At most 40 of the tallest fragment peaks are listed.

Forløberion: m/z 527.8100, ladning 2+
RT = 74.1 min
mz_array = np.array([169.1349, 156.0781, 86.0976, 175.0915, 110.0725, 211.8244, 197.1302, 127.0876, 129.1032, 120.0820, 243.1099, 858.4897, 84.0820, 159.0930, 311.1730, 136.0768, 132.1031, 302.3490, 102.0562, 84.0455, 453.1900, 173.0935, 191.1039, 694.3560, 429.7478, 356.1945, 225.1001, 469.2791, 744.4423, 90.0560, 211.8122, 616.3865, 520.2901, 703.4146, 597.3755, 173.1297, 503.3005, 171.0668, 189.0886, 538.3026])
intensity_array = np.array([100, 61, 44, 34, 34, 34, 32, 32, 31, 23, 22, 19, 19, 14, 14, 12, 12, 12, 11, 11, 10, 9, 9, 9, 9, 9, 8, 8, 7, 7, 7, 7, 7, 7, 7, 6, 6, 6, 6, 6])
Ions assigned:
mz,ion
156.0781,y1 +H
243.1099,y2 +S
356.1945,y3 +L
469.2791,y4 +L
597.3755,y5 +K
744.4423,y6 +F
858.4897,y7 +N
429.7478,y7^2
197.1302,b2 +PV
311.1730,b3 +N
225.1001,y2-H2O
169.1349,a2
503.3005,int NFKL
84.0820,Imm-K-NH3
86.0976,Imm-L/I
110.0725,Imm-H
120.0820,Imm-F
Candidate: PVNFKLLSH
Match probability: 0.99
Runners-up: none
Mods: none | Elemental formula: C50H79N13O12 | Calculated mass: 1053.5971 Da | Precursor error: +7.9 ppm | Intensity explained: 59% | Bonds covered: 7 of 8 | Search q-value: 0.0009 | Neutral mass: 1053.605 Da | Order not fixed by the main ion series: P1-V2

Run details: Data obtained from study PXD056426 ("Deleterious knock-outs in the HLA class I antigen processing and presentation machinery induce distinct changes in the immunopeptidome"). Organism: Homo sapiens. Recorded for this sample: strain: HAP1; material: cultured cells; extract: HLA class I immunopeptides (W6/32 immunoprecipitation). Prep note: protease digestion skipped. Fragment spectra were generated by HCD and measured on Q Exactive HF.